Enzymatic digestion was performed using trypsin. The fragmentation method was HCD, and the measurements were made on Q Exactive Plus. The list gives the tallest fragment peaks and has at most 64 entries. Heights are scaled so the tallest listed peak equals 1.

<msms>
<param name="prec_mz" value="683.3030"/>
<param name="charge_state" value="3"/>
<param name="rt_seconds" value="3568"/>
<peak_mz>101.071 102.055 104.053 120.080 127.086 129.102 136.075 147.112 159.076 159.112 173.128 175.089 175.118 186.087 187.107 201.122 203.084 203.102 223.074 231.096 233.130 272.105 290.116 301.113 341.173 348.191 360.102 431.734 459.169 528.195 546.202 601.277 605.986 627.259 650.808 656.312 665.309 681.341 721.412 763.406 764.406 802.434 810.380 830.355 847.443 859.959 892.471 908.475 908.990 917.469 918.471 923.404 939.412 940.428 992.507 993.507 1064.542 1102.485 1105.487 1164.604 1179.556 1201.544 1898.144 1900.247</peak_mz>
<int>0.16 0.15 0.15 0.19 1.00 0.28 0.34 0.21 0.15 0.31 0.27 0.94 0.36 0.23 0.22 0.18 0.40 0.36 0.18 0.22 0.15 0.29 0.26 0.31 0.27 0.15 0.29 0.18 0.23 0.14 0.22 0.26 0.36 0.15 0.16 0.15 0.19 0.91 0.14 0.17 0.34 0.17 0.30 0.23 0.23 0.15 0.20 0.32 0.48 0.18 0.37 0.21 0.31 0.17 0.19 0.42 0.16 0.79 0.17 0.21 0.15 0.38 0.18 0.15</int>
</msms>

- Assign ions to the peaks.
  175.118 y1 +R, 681.341 y7, 341.173 y7(2+), 810.380 y8 +E, 939.412 y9 +E, 1102.485 y10 +Y, 1201.544 y11 +V, 601.277 y11(2+), 650.808 y12(2+) +V, 830.355 y15(2+) +DED, 923.404 y17(2+) +SV, 203.084 b2 +AM, 290.116 b3 +S, 272.105 b3-H2O, 175.089 a2, 360.102 int(DED), 459.169 int(VDED), 102.055 imm E, 104.053 imm M, 136.075 imm Y

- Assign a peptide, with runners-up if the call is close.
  {"AMSVDEDVVYEEPGHAGSR": "99%"}

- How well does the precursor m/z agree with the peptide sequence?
  Using the theoretical m/z of 683.3057, one obtains an error of -4.0 ppm.

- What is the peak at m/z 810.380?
  m/z 810.380 corresponds to y8, i.e. the last 8 residues (EPGHAGSR), charge 1+.

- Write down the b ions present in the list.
  b2 and b3.